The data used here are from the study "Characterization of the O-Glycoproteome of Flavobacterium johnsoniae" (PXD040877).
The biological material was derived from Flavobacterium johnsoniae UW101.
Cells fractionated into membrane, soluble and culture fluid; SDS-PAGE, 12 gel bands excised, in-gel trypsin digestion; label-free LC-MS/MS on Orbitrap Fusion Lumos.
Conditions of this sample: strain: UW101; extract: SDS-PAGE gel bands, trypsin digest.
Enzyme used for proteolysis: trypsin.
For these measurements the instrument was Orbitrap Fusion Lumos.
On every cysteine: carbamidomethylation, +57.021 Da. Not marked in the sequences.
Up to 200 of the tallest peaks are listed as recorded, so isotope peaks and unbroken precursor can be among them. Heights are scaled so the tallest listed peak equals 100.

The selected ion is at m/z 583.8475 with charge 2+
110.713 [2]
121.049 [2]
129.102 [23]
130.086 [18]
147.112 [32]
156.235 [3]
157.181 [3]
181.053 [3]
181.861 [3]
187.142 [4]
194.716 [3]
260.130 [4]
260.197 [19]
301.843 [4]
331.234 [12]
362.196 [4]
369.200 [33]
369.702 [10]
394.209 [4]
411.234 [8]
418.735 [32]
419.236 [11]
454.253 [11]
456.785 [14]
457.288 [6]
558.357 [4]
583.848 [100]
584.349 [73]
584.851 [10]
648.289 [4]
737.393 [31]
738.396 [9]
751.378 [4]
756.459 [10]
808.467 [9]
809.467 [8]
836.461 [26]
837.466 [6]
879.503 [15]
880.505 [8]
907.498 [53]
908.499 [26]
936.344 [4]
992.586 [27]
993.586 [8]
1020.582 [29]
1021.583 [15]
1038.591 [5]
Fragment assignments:
147.112 → y_1
260.197 → y_2
331.234 → y_3
558.357 → y_5
756.459 → y_7
456.785 → y_8++
411.234 → b_3
737.393 → b_6
369.200 → b_6++
836.461 → b_7
418.735 → b_7++
907.498 → b_8
454.253 → b_8++
1020.582 → b_9
129.102 → y_1-H2O
130.086 → y_1-NH3
394.209 → b_3-NH3
808.467 → a_7
879.503 → a_8
992.586 → a_9
583.848 → precursor++
369.702 → b_6++ isotope
419.236 → b_7++ isotope
457.288 → y_8++ isotope
584.349 → precursor++ isotope
584.851 → precursor++ 2nd isotope
738.396 → b_6 isotope
809.467 → a_7 isotope
837.466 → b_7 isotope
880.505 → a_8 isotope
908.499 → b_8 isotope
993.586 → a_9 isotope
1021.583 → b_9 isotope
Peptide call: (+26)-LDRPTQVALK
Certainty: 90%
Modifications: an acetaldehyde adduct on the N-terminus | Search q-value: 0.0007 | Protein's organism: Flavobacterium johnsoniae